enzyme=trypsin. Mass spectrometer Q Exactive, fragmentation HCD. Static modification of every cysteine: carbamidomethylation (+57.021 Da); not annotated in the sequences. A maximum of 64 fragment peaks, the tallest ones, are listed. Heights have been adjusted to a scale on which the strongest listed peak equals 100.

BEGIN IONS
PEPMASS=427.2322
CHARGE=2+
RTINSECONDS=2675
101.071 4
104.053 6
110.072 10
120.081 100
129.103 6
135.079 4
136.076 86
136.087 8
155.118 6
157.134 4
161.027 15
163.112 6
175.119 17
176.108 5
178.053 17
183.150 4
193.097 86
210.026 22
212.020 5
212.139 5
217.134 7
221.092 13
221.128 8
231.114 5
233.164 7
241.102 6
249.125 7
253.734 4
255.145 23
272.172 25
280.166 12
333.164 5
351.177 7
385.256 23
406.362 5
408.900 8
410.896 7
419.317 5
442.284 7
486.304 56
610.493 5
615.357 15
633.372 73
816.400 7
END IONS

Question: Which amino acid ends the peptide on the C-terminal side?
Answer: That is arginine (R).

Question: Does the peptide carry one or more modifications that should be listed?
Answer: None to report.

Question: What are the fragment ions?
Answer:
mz,ion
175.119,y1+
272.172,y2+
385.256,y3+
486.304,y4+
633.372,y5+
221.092,b2+
255.145,y2-NH3+
615.357,y5-H2O+
193.097,a2+
221.128,internal FT-CO
231.114,internal FT-H2O
249.125,internal FT
120.081,imm F
136.076,imm Y

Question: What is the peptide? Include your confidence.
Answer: GYFTIPR, 99%

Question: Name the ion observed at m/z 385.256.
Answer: Assignment for m/z 385.256: y3+, i.e. the last 3 residues (IPR), charge 1+.